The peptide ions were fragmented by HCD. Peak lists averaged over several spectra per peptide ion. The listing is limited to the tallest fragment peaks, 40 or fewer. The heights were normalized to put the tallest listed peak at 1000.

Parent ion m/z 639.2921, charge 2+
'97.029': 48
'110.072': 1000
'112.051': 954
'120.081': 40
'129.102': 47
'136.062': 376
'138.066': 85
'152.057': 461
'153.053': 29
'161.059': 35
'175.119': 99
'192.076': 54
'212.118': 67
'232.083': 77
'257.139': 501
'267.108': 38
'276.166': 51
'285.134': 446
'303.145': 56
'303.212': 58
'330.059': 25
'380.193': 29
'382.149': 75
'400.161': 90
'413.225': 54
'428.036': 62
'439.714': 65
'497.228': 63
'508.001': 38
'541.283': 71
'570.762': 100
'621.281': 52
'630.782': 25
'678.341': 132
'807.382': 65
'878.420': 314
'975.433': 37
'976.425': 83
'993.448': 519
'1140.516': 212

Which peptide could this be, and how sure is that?
HFN(+0.98)AEHQHTR
Probability correct: 99%

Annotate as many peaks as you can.
110.072 immonium H
993.448 y8
257.139 a2
285.134 b2
878.420 y7
1140.516 y9
678.341 y5
570.762 y9++
175.119 y1
400.161 b3
976.425 y8-NH3
382.149 b3-H2O
541.283 y4
807.382 y6
439.714 y7++
497.228 y8++
413.225 y3
276.166 y2
120.081 immonium F
267.108 internal-EH
975.433 y8-H2O
630.782 p-NH3++

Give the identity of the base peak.
Assignment for m/z 110.072: immonium H, i.e. the immonium ion of histidine.

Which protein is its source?
Macrodomain Ter protein (matP, P0A8N0), residues 81 to 90.